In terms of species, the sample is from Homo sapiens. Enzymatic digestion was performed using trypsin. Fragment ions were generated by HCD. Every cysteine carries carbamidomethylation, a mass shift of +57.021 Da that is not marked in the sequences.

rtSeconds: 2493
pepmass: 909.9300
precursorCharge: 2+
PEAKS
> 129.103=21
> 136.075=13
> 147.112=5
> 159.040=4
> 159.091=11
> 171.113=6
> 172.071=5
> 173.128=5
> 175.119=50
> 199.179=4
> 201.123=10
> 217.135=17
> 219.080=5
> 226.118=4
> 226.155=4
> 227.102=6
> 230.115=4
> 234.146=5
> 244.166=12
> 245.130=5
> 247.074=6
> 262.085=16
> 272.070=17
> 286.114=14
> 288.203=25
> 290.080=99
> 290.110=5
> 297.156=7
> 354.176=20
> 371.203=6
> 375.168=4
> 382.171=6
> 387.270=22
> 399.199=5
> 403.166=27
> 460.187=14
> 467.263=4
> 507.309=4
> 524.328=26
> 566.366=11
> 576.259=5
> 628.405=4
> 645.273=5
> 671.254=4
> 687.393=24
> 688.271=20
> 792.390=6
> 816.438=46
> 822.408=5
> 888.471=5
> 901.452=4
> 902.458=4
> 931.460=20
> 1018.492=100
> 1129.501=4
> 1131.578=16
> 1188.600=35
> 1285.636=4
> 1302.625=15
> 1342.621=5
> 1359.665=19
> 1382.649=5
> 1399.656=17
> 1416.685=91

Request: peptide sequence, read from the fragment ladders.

Precursor at m/z 909.9300 and 2+, hence neutral mass 1817.845 Da.

For the y series, read from the C-terminus and start from water plus a proton (19.018):
y1 175.119: +156.101 = R
y2 288.203: +113.084 = L/I
y3 387.270: +99.067 = V
y4 524.328: +137.058 = H
y5 687.393: +163.065 = Y
y6 816.438: +129.045 = E
y7 931.460: +115.022 = D
y8 1018.492: +87.032 = S
y9 1131.578: +113.086 = L/I
y10 1188.600: +57.022 = G
y12 1359.665: +171.065 = a gap consistent with G + N
y13 1416.685: +57.020 = G
Gap between the last y ion and the whole peptide (MH+): 402.17 = a gap of unknown composition

b series | from N-terminus | start H+ (1.007):
b1 159.040: +158.033 = D with the terminal +43.01
b2 290.080: +131.040 = M
b3 403.166: +113.086 = L/I
b4 460.187: +57.021 = G
b? 688.271: +228.084 = a gap consistent with M + P, or N + N

Reading, N- to C-terminus: [Carbamyl]-DMLG[171.065 Da]GLSDEYHVLR (unresolved stretches are given as masses). L is written for L/I.

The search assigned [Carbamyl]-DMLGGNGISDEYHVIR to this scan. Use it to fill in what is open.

171.065: GN, 171.064 by calculation
Whole peptide: calculated 1817.837 Da, measured 1817.845.

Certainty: 0.99
Assigned peaks:
175.12  y1
288.20  y2
387.27  y3
524.33  y4
687.39  y5
816.44  y6
931.46  y7
1018.49  y8
1131.58  y9
1188.60  y10
1359.67  y12
1416.69  y13
159.04  b1
290.08  b2
403.17  b3
460.19  b4
688.27  b7
1399.66  y13-NH3
272.07  b2-H2O
262.09  a2
375.17  a3
171.11  LG internal
172.07  GN internal
173.13  IS-CO internal
201.12  IS internal
217.14  ML-CO internal
245.13  ML internal
286.11  GGNG internal
136.08  immonium Y